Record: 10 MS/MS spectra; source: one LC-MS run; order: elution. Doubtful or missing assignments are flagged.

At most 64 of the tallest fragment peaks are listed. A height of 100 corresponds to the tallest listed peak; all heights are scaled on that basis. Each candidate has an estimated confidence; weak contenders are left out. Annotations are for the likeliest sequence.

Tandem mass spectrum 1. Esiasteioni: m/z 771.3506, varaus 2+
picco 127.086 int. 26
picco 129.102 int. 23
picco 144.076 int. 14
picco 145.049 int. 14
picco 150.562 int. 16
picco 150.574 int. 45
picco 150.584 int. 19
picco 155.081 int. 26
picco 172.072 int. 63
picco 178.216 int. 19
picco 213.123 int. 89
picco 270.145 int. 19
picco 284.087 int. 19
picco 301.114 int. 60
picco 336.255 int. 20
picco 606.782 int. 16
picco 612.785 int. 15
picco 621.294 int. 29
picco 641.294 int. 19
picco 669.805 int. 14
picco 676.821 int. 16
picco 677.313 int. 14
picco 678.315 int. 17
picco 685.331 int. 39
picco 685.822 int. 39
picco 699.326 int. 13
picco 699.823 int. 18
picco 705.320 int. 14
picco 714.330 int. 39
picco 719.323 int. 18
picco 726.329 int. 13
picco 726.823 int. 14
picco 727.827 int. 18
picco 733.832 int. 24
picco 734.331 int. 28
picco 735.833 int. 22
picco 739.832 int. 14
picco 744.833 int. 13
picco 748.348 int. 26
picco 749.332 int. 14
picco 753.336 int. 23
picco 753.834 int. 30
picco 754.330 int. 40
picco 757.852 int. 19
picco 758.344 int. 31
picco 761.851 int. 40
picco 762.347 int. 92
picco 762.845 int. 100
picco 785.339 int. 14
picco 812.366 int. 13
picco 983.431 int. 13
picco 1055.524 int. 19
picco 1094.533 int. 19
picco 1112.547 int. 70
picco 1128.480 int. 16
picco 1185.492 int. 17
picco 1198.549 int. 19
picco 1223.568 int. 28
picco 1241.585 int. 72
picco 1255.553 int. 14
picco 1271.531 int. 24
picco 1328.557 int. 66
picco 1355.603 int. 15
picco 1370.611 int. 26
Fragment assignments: no ion series assigned
Interpretation: unidentified

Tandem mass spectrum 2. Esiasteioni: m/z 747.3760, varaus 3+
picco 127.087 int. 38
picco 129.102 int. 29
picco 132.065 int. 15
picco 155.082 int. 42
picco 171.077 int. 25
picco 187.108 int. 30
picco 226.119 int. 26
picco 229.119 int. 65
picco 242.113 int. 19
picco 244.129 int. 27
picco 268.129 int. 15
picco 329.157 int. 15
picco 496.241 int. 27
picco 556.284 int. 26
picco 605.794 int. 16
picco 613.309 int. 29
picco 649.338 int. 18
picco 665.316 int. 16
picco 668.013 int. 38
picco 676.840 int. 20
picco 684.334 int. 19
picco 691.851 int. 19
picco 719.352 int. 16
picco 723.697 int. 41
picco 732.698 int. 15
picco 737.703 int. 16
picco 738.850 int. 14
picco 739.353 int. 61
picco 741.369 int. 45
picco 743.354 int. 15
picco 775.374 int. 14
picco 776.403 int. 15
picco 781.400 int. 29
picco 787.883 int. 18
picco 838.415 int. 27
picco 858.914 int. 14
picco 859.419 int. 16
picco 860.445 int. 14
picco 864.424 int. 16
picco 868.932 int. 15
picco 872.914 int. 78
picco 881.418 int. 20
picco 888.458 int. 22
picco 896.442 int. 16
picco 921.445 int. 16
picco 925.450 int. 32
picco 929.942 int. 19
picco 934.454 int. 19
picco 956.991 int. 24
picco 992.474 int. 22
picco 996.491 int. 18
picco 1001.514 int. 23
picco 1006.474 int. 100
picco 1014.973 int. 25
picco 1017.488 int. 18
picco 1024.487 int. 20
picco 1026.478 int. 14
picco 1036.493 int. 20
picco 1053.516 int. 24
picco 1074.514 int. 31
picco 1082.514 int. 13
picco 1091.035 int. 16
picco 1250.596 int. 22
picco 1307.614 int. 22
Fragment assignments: no ion series assigned
Interpretation: unidentified

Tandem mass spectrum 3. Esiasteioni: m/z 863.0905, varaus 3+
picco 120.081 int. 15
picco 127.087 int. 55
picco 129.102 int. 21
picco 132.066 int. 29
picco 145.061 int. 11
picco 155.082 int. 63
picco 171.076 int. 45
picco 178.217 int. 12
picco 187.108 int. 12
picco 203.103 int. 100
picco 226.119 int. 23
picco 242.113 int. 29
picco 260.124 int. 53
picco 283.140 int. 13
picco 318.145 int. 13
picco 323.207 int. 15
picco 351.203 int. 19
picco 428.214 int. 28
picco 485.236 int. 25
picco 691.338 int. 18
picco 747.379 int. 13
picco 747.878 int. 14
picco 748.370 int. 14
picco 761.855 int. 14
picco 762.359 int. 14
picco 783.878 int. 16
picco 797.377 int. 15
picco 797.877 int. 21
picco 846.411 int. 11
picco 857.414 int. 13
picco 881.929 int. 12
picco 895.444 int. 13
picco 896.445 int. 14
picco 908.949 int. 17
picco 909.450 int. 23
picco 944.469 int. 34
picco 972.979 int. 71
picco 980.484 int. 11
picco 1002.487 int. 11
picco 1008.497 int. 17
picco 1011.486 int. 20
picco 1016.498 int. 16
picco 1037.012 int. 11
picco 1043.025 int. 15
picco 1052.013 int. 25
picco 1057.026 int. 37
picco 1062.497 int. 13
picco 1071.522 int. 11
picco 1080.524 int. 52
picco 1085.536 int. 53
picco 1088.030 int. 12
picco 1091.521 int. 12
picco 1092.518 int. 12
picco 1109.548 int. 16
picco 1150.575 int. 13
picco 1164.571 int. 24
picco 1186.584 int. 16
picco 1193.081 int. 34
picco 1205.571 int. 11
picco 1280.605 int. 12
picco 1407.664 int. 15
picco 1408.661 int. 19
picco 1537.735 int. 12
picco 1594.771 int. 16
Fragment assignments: no ion series assigned
Interpretation: no peptide assigned

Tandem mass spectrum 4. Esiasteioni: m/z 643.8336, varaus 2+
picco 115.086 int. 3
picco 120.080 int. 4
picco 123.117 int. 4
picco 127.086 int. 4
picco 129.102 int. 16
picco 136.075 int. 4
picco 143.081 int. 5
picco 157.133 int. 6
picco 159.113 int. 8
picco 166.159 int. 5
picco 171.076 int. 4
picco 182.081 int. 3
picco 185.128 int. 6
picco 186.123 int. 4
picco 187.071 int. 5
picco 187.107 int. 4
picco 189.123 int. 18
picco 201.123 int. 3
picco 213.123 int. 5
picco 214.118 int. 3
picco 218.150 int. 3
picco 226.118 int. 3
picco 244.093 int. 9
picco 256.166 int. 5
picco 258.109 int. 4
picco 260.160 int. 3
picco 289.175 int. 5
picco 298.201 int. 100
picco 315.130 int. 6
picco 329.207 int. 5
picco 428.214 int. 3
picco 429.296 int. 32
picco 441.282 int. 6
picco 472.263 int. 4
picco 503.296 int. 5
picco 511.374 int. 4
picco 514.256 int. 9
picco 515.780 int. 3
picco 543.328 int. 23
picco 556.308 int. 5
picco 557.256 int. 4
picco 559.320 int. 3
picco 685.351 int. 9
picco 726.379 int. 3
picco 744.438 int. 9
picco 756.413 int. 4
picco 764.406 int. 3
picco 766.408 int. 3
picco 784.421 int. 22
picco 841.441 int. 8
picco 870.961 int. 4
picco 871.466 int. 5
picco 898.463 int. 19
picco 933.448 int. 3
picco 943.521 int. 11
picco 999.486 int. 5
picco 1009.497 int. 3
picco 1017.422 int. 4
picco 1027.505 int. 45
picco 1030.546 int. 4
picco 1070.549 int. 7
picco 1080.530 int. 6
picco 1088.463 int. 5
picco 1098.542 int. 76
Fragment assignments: no ion series assigned
Interpretation: unknown

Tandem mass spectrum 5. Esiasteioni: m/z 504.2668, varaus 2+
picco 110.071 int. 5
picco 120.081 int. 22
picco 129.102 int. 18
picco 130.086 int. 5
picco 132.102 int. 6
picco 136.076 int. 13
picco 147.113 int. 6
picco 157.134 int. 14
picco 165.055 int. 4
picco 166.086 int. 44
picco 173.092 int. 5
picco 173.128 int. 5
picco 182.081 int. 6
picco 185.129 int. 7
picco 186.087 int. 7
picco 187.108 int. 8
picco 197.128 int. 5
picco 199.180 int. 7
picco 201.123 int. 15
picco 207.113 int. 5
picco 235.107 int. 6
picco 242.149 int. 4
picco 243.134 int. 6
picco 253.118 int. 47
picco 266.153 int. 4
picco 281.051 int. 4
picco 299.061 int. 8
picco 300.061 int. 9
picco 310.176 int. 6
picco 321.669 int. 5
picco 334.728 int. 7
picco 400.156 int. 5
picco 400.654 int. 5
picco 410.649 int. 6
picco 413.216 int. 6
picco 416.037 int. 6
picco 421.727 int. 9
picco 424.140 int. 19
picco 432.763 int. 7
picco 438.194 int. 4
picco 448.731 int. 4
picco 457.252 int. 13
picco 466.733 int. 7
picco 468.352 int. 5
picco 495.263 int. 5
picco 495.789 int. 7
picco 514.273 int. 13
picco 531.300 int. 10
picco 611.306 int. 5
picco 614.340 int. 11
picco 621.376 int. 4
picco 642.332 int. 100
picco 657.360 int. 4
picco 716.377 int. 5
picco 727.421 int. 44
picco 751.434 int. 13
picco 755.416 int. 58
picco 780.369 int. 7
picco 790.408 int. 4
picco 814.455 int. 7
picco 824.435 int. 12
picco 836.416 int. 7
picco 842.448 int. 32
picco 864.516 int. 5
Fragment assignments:
120.081 imm. F
166.086 y1
173.092 TA internal
173.128 LS-28 internal
186.087 GQ internal
201.123 LS internal
235.107 y2-18
242.149 QL internal
253.118 y2
321.669 b6^2
413.216 b8-17^2
421.727 b8^2
457.252 b4
495.263 parent-18^2
514.273 b5
614.340 a6
642.332 b6
727.421 a7
755.416 b7
814.455 a8
824.435 b8-18
842.448 b8
Interpretation: RQTAGQLSF
Probability: 90%
Other candidates: none close
Intensity explained: 61%
Backbone bonds with an ion: 5 of 8
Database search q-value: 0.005
Order not fixed by the main ion series: R1-A4

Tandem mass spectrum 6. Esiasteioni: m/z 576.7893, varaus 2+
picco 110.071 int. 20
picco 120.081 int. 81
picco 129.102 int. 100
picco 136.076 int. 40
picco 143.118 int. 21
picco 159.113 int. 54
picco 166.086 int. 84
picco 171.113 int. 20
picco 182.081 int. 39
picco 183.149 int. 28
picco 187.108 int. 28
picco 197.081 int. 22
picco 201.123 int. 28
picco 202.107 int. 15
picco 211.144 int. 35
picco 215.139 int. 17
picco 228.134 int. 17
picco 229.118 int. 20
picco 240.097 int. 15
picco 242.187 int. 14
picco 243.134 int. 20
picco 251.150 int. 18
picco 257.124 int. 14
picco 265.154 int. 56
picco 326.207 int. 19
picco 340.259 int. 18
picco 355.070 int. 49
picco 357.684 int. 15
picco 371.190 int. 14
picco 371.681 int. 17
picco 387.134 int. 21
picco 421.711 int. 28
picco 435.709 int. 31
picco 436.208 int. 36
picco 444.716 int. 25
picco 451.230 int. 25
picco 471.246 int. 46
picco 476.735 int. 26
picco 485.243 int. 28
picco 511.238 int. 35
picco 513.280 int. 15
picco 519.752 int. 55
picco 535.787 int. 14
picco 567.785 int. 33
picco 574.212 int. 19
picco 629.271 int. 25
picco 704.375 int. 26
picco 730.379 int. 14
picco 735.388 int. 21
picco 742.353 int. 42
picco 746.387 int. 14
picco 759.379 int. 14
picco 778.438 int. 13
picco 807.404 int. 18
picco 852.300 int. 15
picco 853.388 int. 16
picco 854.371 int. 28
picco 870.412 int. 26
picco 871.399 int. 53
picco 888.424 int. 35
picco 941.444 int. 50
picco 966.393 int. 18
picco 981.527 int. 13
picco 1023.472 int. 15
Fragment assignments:
120.081 imm. F
166.086 y1
240.097 b2-17
257.124 b2
265.154 y2
371.190 b6-18^2
371.681 b6-17^2
387.134 b3-17
435.709 b7-18^2
444.716 b7^2
485.243 b8-18^2
567.785 parent-18^2
629.271 b5-17
742.353 b6-17
759.379 b6
870.412 b7-18
871.399 b7-17
888.424 b7
Interpretation: QQM[Oxidation]KNLEVF
Probability: 85%
Other candidates: another sequence or form - 15%
Intensity explained: 33%
Backbone bonds with an ion: 4 of 8
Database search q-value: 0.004
Order not fixed by the main ion series: M3-L6

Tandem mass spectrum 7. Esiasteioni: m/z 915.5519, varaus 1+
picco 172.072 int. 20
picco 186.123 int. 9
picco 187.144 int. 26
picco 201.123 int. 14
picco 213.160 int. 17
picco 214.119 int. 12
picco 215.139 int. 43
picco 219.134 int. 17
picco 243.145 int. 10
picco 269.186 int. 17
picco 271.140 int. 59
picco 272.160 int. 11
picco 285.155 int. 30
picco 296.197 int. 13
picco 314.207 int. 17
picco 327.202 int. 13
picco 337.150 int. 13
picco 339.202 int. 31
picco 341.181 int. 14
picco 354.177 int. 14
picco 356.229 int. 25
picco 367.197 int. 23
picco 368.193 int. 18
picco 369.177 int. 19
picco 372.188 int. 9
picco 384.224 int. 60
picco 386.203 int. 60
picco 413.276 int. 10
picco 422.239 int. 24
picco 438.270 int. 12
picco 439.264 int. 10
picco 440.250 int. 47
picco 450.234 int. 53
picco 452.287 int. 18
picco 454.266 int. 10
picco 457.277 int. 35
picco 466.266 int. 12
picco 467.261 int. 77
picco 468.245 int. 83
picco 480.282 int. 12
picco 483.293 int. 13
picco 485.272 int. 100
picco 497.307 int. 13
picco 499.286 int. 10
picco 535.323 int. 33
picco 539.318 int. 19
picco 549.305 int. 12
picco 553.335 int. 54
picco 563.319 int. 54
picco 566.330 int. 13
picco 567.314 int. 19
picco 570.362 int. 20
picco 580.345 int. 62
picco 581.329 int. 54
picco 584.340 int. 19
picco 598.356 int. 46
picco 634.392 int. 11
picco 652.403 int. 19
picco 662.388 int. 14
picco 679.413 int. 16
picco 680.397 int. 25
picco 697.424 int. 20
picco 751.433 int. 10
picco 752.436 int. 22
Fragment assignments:
172.072 GN internal
186.123 NV-28 internal
187.144 a2
201.123 y2-18
213.160 VL internal
214.119 NV internal
215.139 b2
219.134 y2
271.140 GNV internal
272.160 b3
285.155 LGN internal
296.197 LVT-18 internal
314.207 LVT internal
327.202 NVL internal
368.193 b4-18
369.177 b4-17
384.224 LGNV internal
386.203 b4
413.276 y4-18
457.277 a5
467.261 b5-18
468.245 b5-17
485.272 b5
570.362 a6
580.345 b6-18
581.329 b6-17
598.356 b6
679.413 b7-18
680.397 b7-17
697.424 b7
Interpretation: TLGNVLVTV
Probability: 95%
Other candidates: none close
Intensity explained: 59%
Backbone bonds with an ion: 6 of 8
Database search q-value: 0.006
Order not fixed by the main ion series: T1-L2, T8-V9

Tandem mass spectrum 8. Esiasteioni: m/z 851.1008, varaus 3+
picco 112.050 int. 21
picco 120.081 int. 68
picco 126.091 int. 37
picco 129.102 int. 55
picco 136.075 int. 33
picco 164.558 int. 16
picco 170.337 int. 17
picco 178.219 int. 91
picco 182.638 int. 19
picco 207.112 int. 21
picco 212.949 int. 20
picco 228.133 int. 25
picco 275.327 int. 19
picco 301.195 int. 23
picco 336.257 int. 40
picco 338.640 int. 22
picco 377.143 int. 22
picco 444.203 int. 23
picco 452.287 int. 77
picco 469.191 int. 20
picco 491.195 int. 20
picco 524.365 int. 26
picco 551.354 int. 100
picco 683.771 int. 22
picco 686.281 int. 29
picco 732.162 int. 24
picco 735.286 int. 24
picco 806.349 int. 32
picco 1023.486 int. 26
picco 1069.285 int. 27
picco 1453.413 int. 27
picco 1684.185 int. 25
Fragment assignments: no ion series assigned
Interpretation: unassigned

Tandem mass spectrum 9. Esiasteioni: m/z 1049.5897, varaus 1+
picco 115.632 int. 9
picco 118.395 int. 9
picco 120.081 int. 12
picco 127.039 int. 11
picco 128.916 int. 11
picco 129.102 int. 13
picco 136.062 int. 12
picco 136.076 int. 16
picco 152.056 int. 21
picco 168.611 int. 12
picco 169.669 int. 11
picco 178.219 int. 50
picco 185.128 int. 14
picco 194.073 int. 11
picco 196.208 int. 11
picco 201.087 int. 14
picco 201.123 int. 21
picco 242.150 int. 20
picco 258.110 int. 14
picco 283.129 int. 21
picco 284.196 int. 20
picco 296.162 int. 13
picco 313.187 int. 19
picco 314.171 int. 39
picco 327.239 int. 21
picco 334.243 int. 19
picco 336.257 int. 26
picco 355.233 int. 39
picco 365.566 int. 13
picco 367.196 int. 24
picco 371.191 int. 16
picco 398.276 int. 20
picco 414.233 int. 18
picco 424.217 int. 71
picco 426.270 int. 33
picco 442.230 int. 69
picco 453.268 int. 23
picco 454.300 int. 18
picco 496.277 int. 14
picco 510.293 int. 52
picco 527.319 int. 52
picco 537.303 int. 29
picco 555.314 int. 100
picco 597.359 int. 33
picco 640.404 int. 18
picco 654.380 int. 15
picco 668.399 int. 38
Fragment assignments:
136.076 imm. Y
201.087 b2
242.150 LAG internal
283.129 y2
284.196 GLL internal
313.187 ALAG internal
314.171 b3
355.233 LAGL internal
414.233 a5
424.217 b5-18
442.230 b5
527.319 a6
537.303 b6-18
555.314 b6
640.404 a7
668.399 b7
Interpretation: EALAGLLVTY
Probability: 95%
Other candidates: none close
Intensity explained: 50%
Backbone bonds with an ion: 6 of 9
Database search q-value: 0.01
Order not fixed by the main ion series: E1-A2, A4-G5, T9-Y10

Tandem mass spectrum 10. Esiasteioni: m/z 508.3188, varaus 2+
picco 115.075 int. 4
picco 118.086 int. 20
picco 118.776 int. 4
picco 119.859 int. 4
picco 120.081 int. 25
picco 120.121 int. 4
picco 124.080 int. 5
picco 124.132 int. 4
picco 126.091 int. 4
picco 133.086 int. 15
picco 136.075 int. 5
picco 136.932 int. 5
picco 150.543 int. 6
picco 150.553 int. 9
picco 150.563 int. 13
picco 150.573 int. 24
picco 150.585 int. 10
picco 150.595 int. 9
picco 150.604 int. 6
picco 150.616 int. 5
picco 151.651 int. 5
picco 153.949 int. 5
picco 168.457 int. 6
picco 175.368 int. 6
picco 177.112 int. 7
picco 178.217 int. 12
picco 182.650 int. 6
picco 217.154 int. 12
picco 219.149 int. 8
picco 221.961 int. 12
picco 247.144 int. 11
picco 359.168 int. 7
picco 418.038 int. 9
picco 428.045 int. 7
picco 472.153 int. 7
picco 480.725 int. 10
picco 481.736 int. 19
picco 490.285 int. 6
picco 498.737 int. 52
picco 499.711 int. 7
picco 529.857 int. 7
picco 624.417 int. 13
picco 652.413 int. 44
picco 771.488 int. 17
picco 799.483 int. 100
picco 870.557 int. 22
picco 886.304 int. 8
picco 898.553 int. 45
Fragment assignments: no ion series assigned
Interpretation: not identified

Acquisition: The biological source of the sample is Homo sapiens. Conditions of this sample: extract: HLA-I bound peptides (immunoprecipitation). Note that the peptides were measured with no protease digestion. For these measurements the instrument was Orbitrap Fusion Lumos and fragmentation was done by HCD.